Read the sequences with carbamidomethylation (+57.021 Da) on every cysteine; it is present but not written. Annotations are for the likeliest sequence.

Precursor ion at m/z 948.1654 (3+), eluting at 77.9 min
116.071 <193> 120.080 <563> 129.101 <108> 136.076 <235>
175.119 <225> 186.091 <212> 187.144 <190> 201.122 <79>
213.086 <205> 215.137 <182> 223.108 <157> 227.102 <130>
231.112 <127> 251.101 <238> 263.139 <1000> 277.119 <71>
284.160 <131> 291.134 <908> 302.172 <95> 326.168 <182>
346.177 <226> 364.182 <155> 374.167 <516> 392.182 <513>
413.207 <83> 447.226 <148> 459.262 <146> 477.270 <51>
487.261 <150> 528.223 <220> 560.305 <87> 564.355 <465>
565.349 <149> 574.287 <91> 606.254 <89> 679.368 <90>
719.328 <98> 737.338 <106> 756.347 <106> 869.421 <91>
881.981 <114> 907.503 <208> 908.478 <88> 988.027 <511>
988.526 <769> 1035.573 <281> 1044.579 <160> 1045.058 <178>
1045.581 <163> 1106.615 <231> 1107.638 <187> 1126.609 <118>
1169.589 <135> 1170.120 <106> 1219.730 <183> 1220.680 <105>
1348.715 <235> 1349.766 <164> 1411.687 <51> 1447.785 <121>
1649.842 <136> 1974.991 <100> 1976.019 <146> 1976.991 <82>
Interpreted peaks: 175.119 is y(1) +R; 564.355 is y(4) +YLL; 679.368 is y(5) +D; 907.503 is y(7) +EV; 1035.573 is y(8) +K; 1106.615 is y(9) +A; 277.119 is b(2) +FE; 120.080 is immonium F; 136.076 is immonium Y
Best hit: FETLSYLPDLTDVELAKEVDYLLR
Certainty: 90%
Lower-ranked matches: none in contention
Modified residues: none
Precursor error: +2.0 ppm
Explained intensity: 18%
Observed mass: 2841.474 Da

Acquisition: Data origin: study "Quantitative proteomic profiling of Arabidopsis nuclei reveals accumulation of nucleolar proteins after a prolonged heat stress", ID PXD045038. Sample organism: Arabidopsis thaliana. Conditions of this sample: strain: Col-0; material: seedling nuclei; time: 15-day-old seedlings; medium: MS medium with 1% sucrose; extract: nuclear protein extract. Digest: trypsin. Run on Q Exactive Plus.